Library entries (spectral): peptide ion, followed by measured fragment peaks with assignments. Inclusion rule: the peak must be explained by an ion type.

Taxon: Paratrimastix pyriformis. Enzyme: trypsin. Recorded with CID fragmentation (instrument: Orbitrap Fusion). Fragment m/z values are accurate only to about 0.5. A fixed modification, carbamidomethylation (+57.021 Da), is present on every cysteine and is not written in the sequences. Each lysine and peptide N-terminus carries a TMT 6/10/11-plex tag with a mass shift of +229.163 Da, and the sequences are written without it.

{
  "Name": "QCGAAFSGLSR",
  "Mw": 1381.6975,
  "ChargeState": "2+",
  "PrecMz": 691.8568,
  "ions": [[245.22,469,"y2-NH3"],[330.31,1171,"a1"],[358.29,2727,"b1"],[432.47,792,"y4"],[490.18,751,"a2"],[518.22,1368,"b2"],[575.22,926,"b3"],[618.24,708,"a4"],[646.25,3931,"b4"],[666.32,933,"y6"],[682.97,10000,"precursor-H2O²⁺"],[717.29,3267,"b5"],[737.36,1361,"y7"],[808.38,618,"y8"],[836.37,414,"a6"],[864.42,2286,"b6"],[865.49,2849,"y9"],[951.45,1501,"b7"],[1008.51,3035,"b8"],[1025.68,6611,"y10"],[1121.74,2732,"b9"],[1208.73,2021,"b10"]]
}
ID confidence: confident, 99%

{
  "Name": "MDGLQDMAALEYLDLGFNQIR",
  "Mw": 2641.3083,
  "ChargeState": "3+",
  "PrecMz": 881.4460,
  "ions": [[530.21,4744,"y4"],[638.33,6188,"b10²⁺"],[677.38,3936,"y5"],[678.27,2270,"y5 isotope"],[702.75,6246,"b11²⁺"],[734.30,7237,"y6"],[784.50,6678,"b12²⁺"],[841.11,7208,"b13²⁺"],[847.30,2233,"y7"],[955.42,4788,"b15²⁺"],[962.55,2789,"y8"],[1057.30,2838,"b17²⁺"],[1091.66,2818,"b8"],[1162.68,3299,"b9"],[1178.28,4934,"b19²⁺"],[1235.04,10000,"b20²⁺"],[1275.72,2334,"b10"],[1404.87,3081,"b11"]]
}
ID confidence: confident, 99%

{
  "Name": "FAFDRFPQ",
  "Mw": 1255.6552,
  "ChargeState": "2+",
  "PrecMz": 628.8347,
  "ions": [[244.19,2363,"y2"],[349.29,714,"a1"],[377.26,2017,"b1"],[391.22,682,"y3"],[433.73,5674,"b5²⁺"],[448.30,1672,"b2"],[507.25,2815,"b6²⁺"],[547.26,6294,"y4"],[548.25,500,"y4 isotope"],[555.75,2455,"b7²⁺"],[595.35,1227,"b3"],[620.23,10000,"precursor-H2O²⁺"],[662.20,620,"y5"],[710.33,7153,"b4"],[711.52,399,"b4 isotope"],[809.39,1498,"y6"],[849.48,1582,"b5-NH3"],[866.62,717,"b5"],[880.51,3530,"y7"],[996.55,3376,"b6-NH3"],[1013.59,385,"b6"]]
}
ID confidence: confident, 99%

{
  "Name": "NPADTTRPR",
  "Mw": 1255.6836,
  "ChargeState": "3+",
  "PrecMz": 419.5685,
  "ions": [[175.14,381,"y1"],[272.23,568,"y2"],[315.86,10000,"y5²⁺"],[344.26,1658,"b1"],[413.80,2749,"precursor-H2O³⁺"],[529.27,220,"y4"],[541.85,577,"b8²⁺"],[627.40,3704,"b4"],[628.51,567,"b4 isotope"]]
}
ID confidence: confident, 99%